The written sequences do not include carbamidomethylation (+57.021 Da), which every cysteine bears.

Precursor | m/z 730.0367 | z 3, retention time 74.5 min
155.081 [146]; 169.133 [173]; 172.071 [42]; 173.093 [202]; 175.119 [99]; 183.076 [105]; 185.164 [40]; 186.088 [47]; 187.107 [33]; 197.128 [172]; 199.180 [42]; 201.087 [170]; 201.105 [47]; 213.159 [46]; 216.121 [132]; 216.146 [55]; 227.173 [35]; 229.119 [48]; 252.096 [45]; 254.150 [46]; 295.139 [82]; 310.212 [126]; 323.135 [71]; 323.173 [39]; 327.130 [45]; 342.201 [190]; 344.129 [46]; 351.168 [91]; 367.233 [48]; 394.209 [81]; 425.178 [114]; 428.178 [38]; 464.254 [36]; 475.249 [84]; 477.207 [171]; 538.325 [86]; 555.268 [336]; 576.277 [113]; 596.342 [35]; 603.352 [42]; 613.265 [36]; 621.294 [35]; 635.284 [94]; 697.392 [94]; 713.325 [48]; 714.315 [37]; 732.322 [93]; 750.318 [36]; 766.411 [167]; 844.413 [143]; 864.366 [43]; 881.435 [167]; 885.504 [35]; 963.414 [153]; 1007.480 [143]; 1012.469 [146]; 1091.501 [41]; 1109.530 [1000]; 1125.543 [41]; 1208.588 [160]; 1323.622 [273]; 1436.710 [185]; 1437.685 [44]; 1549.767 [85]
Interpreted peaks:
155.081  GP internal
169.133  PV-CO internal
172.071  NG internal
173.093  a2+
183.076  b2-H2O+
185.164  VL-CO internal
186.088  AN internal
197.128  PV internal
199.180  LI-CO internal
201.087  b2+
213.159  VL internal
227.173  LI internal
229.119  ID internal
254.150  GPV internal
310.212  PVL internal
342.201  LID internal
344.129  PMD internal
367.233  GPVL internal
425.178  b5-H2O+
475.249  y4+
538.325  PVLID internal
555.268  y9++
603.352  y5+
621.294  b7-H2O+
635.284  PMDYK internal
766.411  y6+
881.435  y7+
1012.469  y8+
1091.501  y9-H2O+
1109.530  y9+
1208.588  y10+
1323.622  y11+
1436.710  y12+
1549.767  y13+
Hits: {"EAANGPVLIDVPMDYKDNVK": "high, 99%"}
PTMs: none
Matched intensity: 69%
Bond coverage: 11 of 19
Organism: Streptococcus mutans
Order not shown by the fragments: E1-A2, A3-V7, D17-K20

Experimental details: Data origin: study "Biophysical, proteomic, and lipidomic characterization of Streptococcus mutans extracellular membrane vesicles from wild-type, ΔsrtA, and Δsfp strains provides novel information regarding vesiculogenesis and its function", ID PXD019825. Species of origin: Streptococcus mutans serotype C. The protein sample was treated with trypsin for digestion. MS/MS acquired on Q Exactive HF.